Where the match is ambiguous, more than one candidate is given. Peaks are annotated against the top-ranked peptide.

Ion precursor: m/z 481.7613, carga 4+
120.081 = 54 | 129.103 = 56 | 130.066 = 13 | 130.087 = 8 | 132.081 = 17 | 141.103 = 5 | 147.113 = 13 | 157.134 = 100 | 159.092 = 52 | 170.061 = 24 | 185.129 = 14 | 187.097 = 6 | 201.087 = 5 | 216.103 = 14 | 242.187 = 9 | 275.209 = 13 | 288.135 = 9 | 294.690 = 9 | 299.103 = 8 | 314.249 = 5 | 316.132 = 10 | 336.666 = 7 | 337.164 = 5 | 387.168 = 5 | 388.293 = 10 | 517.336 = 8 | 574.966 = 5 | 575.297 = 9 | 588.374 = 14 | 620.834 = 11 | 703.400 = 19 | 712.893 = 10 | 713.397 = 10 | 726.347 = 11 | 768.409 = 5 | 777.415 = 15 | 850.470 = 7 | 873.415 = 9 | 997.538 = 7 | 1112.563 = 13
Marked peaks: y1 +K = 147.113 | y2 +K = 275.209 | y3 +I = 388.293 | y4 +E = 517.336 | y5 +A = 588.374 | y5++ = 294.690 | y6 +D = 703.400 | y7 +F = 850.470 | y8 +F = 997.538 | y9 +D = 1112.563 | y10++ +K = 620.834 | y12++ +AI = 712.893 | y13++ +E = 777.415 | b2 +AI = 185.129 | y1-H2O = 129.103 | y1-NH3 = 130.087 | y13-H2O++ = 768.409 | a2 = 157.134 | internal EA = 201.087 | internal IK = 242.187 | internal WE-CO = 288.135 | internal WE = 316.132 | internal WEA = 387.168 | imm. F = 120.081 | imm. W = 159.092 | y12++ isotope = 713.397
Putative peptide: AIWEAIKDFFDAEIKK (0.99)
Mods: none | Molecular formula: C92H138N20O25 | Explained intensity: 78% | Backbone bonds with an ion: 13 of 15 | From protein: Bifunctional glutamate/proline--tRNA ligase (EPRS1, P07814) | Position in protein: 1055-1070 | Taxon: Homo sapiens | Neutral mass: 1923.016 Da | Order not shown by the fragments: A1-I2, A5-I6

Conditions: The biological material was derived from Homo sapiens. Conditions of this sample: material: bladder tissue; method: LC-MS/MS, Q Exactive HF. Peptide fragmentation: HCD.